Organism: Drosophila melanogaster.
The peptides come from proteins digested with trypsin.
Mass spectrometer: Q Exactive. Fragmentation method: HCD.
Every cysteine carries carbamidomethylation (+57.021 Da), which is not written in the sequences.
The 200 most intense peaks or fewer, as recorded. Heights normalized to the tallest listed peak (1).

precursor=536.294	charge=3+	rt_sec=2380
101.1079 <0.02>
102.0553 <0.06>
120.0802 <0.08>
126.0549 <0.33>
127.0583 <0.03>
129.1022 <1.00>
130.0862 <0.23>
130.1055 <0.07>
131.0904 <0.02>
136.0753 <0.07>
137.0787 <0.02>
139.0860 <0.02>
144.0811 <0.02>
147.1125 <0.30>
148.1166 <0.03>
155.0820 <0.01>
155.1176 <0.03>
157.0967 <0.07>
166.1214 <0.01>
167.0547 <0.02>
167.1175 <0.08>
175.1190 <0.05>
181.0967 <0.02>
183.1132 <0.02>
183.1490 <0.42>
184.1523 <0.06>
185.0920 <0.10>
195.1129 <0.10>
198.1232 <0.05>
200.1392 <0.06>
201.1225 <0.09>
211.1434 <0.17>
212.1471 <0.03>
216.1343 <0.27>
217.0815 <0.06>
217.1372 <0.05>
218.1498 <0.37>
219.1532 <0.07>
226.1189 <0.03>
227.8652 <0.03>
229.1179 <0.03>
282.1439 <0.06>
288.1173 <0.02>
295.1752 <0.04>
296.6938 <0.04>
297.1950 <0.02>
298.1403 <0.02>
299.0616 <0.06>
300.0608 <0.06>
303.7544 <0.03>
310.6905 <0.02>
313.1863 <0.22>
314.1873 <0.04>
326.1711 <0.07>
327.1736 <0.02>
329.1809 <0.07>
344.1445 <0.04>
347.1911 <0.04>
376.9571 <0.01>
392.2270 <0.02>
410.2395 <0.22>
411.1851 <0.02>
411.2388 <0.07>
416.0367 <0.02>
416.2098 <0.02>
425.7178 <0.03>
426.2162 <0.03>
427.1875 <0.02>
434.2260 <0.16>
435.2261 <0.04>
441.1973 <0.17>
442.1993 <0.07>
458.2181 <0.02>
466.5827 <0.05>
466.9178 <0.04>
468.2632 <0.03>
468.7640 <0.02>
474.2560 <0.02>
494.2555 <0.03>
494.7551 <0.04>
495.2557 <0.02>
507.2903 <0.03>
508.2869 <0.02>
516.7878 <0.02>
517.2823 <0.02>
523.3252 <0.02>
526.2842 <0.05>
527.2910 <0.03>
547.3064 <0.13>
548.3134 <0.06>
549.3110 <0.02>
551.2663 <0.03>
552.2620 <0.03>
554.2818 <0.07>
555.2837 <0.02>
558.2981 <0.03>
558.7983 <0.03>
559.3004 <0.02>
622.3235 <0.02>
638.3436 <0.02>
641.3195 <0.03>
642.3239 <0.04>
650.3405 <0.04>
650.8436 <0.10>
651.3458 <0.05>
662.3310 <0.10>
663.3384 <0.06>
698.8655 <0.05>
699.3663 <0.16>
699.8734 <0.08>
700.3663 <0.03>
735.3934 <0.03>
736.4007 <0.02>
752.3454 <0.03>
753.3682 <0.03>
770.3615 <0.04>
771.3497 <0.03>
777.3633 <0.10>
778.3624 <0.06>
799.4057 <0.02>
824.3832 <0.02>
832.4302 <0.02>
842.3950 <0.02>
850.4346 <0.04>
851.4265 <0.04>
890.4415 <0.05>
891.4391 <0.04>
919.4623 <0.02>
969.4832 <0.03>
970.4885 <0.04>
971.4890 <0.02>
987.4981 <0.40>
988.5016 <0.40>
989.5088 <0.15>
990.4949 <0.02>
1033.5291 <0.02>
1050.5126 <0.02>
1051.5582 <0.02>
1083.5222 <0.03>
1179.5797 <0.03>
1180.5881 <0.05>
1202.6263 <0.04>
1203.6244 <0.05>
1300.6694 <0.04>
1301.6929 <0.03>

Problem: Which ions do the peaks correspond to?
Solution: 147.1125 y1, 218.1498 y2, 347.1911 y3, 434.2260 y4, 547.3064 y5, 662.3310 y6, 777.3633 y7, 890.4415 y8, 987.4981 y9, 494.2555 y9++, 558.2981 y10++, 1202.6263 y11, 650.3405 y12++, 698.8655 y13++, 211.1434 b2, 310.6905 b6++, 129.1022 y1-H2O, 130.0862 y1-NH3, 200.1392 y2-H2O, 201.1225 y2-NH3, 329.1809 y3-H2O, 416.2098 y4-H2O, 969.4832 y9-H2O, 622.3235 b12-NH3++, 183.1490 a2, 282.1439 int(PPS), 288.1173 int(SEA), 295.1752 int(PSK-H2O), 313.1863 int(PSK), 326.1711 int(PLD), 344.1445 int(LDD), 410.2395 int(PPSK), 441.1973 int(PLDD), 507.2903 int(PPPSK), 523.3252 int(PSKPL), 554.2818 int(PLDDL), 101.1079 immonium K, 102.0553 immonium E, 130.1055 y1-H2O 13C, 131.0904 y1-NH3 13C, 148.1166 y1 13C, 184.1523 a2 13C, 212.1471 b2 13C, 219.1532 y2 13C, 314.1873 int(PSK) 13C, 327.1736 int(PLD) 13C, 411.2388 int(PPSK) 13C, 435.2261 y4 13C, 442.1993 int(PLDD) 13C, 494.7551 y9++ 13C, 495.2557 y9++ 13C2, 548.3134 y5 13C, 555.2837 int(PLDDL) 13C, 558.7983 y10++ 13C, 559.3004 y10++ 13C2, 663.3384 y6 13C, 778.3624 y7 13C, 891.4391 y8 13C, 988.5016 y9 13C, 989.5088 y9 13C2, 1203.6244 y11 13C

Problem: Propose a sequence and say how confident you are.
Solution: {"IPPPSKPLDDLSEAK": "99%"}

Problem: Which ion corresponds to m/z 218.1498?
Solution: That's y2 at m/z 218.1498, in other words the last 2 residues (AK), charge 1+.

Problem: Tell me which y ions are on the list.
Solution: y1, y2, y3, y4, y5, y6, y7, y8, y9, y10, y11, y12 and y13.